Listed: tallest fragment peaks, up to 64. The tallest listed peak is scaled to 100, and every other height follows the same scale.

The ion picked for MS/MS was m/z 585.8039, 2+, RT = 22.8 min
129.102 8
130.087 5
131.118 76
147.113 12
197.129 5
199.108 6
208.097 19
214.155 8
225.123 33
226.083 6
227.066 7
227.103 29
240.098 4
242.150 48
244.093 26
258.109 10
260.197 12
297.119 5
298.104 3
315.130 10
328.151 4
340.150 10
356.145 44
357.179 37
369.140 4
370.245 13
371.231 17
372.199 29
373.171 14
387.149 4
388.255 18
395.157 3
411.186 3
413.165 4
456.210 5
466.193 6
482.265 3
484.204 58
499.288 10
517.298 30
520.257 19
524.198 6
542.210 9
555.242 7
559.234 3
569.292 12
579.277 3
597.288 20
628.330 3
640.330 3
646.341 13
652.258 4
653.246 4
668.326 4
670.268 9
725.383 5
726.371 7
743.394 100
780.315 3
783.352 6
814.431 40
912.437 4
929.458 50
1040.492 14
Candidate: LQDAPEEQLK
Confidence: secure, 99%
Modified residues: none | Formula: C50H83N13O19 | Residues whose order the peaks leave open: L1-Q2
Peaks accounted for:
129.102 → y1-H2O
130.087 → y1-NH3
147.113 → y1
199.108 → int(PE-CO)
214.155 → a2
225.123 → b2-NH3
227.103 → int(PE)
240.098 → int(EQ-H2O)
242.150 → b2
244.093 → int(QD)
258.109 → int(EQ)
260.197 → y2
315.130 → int(QDA)
340.150 → b3-NH3
356.145 → int(PEE)
357.179 → b3
369.140 → int(EEQ-H2O)
370.245 → y3-H2O
371.231 → y3-NH3
372.199 → y6(2+)
387.149 → int(EEQ)
388.255 → y3
411.186 → b4-NH3
413.165 → int(DAPE)
484.204 → int(PEEQ)
499.288 → y4-H2O
517.298 → y4
520.257 → y9-H2O(2+)
597.288 → int(PEEQL)
628.330 → y5-H2O
646.341 → y5
725.383 → y6-H2O
726.371 → y6-NH3
743.394 → y6
783.352 → b7
814.431 → y7
912.437 → y8-NH3
929.458 → y8
1040.492 → y9-NH3

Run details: Recorded for this sample: run type: standard. Note that fragmentation was by HCD. These are synthetic peptides, not a digest.